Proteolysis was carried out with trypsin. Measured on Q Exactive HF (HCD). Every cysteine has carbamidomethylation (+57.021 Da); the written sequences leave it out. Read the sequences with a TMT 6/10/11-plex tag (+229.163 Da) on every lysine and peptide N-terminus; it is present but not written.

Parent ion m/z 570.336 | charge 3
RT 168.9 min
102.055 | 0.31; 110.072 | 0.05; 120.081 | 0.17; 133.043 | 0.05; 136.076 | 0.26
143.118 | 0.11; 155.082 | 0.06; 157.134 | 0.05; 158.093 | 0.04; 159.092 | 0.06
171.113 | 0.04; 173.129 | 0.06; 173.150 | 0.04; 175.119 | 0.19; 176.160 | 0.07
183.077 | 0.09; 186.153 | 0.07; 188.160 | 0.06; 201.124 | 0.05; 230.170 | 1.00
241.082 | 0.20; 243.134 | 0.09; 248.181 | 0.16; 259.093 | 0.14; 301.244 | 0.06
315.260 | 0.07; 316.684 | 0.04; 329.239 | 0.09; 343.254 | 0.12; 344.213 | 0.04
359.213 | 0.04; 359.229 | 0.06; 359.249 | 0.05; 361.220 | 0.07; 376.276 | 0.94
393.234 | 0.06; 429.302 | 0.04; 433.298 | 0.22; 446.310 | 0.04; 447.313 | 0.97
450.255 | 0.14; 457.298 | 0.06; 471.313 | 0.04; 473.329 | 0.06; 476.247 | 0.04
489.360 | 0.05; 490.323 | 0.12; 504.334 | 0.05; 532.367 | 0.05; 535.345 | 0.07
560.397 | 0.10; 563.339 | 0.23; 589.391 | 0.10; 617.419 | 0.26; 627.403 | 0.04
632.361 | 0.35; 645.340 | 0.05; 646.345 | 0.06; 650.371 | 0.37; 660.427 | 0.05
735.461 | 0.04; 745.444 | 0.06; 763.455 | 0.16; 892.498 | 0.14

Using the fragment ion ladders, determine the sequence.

Precursor m/z = 570.336, charge = 3+, neutral mass = 1707.986 Da.

y ladder, starting at 19.018 for water plus a proton, read from the C-terminus:
y1 376.276: +357.258 = K(+229.16)
y2 447.313: +71.037 = A
y3 560.397: +113.084 = L/I
y4 617.419: +57.022 = G
From the end of the y ladder to the whole peptide (MH+): 1091.57 = a gap that this step does not resolve

Here is the b series, read from the N-terminus and starting from a proton (1.007):
b1 393.234: +392.227 = Y with the terminal +229.16
b2 450.255: +57.021 = G
b3 563.339: +113.084 = L/I
b4 650.371: +87.032 = S
b5 763.455: +113.084 = L/I
b6 892.498: +129.043 = E

b 892.498 plus y 617.419 differs from the neutral mass plus two protons by 200.08 = possibly A + E (order not shown)

These steps get as far as YGLSLE<gap 200.08>GLAK, leaving the gaps open. Read L as L or I.

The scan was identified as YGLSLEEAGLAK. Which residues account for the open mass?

The gap of 200.08 is EA, calculated 200.080.
Total: 1707.981 Da calculated, 1707.986 Da from the precursor.

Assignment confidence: 0.99
What each peak is:
* 102.06 = Imm-E
* 136.08 = Imm-Y
* 143.12 = GL-CO internal
* 171.11 = GL internal
* 173.13 = LS-CO internal
* 201.12 = LS internal
* 230.17 = intact tag
* 241.08 = EE-H2O internal
* 243.13 = LE internal
* 259.09 = EE internal
* 359.25 = y1-NH3
* 376.28 = y1
* 393.23 = b1
* 429.30 = y2-H2O
* 447.31 = y2
* 450.26 = b2
* 535.35 = a3
* 560.40 = y3
* 563.34 = b3
* 617.42 = y4
* 632.36 = b4-H2O
* 650.37 = b4
* 735.46 = a5
* 745.44 = b5-H2O
* 763.46 = b5
* 892.50 = b6